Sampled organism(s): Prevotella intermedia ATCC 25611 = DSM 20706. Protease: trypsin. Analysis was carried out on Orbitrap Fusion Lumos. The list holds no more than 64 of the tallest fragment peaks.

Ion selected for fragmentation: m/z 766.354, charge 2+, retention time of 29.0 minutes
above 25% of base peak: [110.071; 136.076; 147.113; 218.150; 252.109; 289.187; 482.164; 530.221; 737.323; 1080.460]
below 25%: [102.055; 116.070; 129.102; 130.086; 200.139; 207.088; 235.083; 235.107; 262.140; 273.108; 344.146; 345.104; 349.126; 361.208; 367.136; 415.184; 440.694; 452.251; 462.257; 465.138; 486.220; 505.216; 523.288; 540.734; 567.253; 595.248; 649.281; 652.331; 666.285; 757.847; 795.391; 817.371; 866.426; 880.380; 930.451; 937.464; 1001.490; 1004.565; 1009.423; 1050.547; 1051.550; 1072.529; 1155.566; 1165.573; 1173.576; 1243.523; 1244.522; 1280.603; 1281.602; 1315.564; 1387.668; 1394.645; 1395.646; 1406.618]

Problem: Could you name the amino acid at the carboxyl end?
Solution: Lysine (K)

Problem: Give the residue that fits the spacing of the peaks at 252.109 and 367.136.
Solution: The observed gap, 115.027, agrees with the residue mass of aspartate (D), 115.027.

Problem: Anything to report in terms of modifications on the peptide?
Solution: Yes, the peptide has deamidation on Q8.

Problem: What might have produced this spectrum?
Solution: HNDEIAAQ(deam)EAYAAK, 0.90

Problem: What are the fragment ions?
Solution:
102.055 imm(E)
110.071 imm(H)
129.102 y1-18
130.086 y1-17
136.076 imm(Y)
147.113 y1
200.139 y2-18
218.150 y2
235.083 b2-17
235.107 int AY
252.109 b2
289.187 y3
349.126 b3-18
367.136 b3
440.694 b8^2+
452.251 y4
505.216 b9^2+
523.288 y5
540.734 b10^2+
652.331 y6
757.847 p-17^2+
880.380 b8
1009.423 b9
1080.460 b10
1165.573 y11
1243.523 b11
1244.522 b11 M+1
1280.603 y12
1281.602 y12 M+1
1394.645 y13
1395.646 y13 M+1

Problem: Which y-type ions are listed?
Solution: y1, y2, y3, y4, y5, y6, y11, y12 and y13.

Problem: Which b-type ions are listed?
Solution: b2, b3, b8, b9, b10 and b11.

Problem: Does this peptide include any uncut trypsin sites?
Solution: None were missed.